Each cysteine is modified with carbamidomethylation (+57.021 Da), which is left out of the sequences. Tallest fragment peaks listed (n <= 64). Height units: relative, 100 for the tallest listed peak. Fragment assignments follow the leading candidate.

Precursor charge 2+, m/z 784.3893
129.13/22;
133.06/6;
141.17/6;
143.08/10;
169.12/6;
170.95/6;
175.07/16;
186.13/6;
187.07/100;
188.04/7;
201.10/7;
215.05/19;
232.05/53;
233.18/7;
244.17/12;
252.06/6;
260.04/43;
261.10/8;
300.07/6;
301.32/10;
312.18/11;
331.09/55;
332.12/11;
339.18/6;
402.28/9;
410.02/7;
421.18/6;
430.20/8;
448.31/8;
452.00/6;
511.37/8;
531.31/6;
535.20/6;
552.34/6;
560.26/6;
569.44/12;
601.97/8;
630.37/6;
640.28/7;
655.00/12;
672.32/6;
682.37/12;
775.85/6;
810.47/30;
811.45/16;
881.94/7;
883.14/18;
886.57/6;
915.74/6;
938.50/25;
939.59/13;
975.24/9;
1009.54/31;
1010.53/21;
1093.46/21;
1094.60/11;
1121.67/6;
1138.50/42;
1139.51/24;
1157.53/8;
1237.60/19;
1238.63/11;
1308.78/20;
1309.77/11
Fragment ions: 175.07 (y1), 312.18 (y2), 569.44 (y4), 682.37 (y5), 810.47 (y7), 938.50 (y8), 1009.54 (y9), 1138.50 (y10), 1237.60 (y11), 1308.78 (y12), 655.00 (y12++), 260.04 (b2), 331.09 (b3), 430.20 (b4), 630.37 (b6), 886.57 (b9), 552.34 (y4-NH3), 1121.67 (y10-NH3), 133.06 (a1), 232.05 (a2), 402.28 (a4), 531.31 (a5), 811.45 (y7 iso1), 939.59 (y8 iso1), 1010.53 (y9 iso1), 1139.51 (y10 iso1), 1309.77 (y12 iso1)
Top candidate: CVAVEAQGAIQEHR
Probability correct: 0.99
Elemental formula: C64H106N22O22S
Mass error: +4.3 ppm
Share of listed intensity explained: 55%
Cleavages seen: 10 of 13
Organism: Sus scrofa
Residues whose order the peaks leave open: C1-V2, G8-A9, Q11-E12

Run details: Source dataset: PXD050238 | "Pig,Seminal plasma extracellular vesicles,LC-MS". Sample origin: Sus scrofa domesticus. Recorded for this sample: strain: Yorkshire; material: seminal plasma extracellular vesicles; extract: ultracentrifugation-isolated vesicles, urea lysis, FASP trypsin digest. Protein digestion was performed with trypsin. Instrument = Orbitrap Fusion; fragmentation = HCD. The fragment scans are low resolution (about ±0.5 m/z).